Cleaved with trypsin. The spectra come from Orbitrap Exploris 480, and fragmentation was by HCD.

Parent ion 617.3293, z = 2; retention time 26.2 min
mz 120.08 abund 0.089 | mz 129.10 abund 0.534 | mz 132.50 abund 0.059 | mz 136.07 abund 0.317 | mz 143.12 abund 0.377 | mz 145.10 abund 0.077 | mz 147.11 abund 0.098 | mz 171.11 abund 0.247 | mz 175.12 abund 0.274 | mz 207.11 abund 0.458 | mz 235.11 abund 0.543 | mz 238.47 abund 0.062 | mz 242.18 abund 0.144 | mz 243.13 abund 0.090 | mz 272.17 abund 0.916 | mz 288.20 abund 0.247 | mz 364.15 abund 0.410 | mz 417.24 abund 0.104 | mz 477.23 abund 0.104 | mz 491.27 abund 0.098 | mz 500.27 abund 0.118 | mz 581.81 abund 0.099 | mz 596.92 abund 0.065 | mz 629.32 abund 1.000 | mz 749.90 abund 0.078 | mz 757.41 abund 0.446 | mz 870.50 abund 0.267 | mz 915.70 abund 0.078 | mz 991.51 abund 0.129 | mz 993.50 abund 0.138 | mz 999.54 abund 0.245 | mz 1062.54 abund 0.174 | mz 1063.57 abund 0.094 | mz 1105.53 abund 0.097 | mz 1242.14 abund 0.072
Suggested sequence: AYELKPDELR, probability 99%
Mods: none | Molecular formula: C55H88N14O18 | Monoisotopic mass: 1232.6401 Da | Precursor mass error: +3.2 ppm | Share of listed intensity explained: 59% | Bonds covered: 8 of 9 | Observed mass: 1232.644 Da | Residues whose order the peaks leave open: P6-D7
Peak labels: 136.07 Y immonium, 175.12 y1, 207.11 a2, 235.11 b2, 242.18 int. LK, 243.13 int. EL, 288.20 y2, 364.15 b3, 417.24 y3, 477.23 b4, 491.27 y8-H2O 2+, 500.27 y8 2+, 581.81 y9 2+, 629.32 y5, 757.41 y6, 870.50 y7, 999.54 y8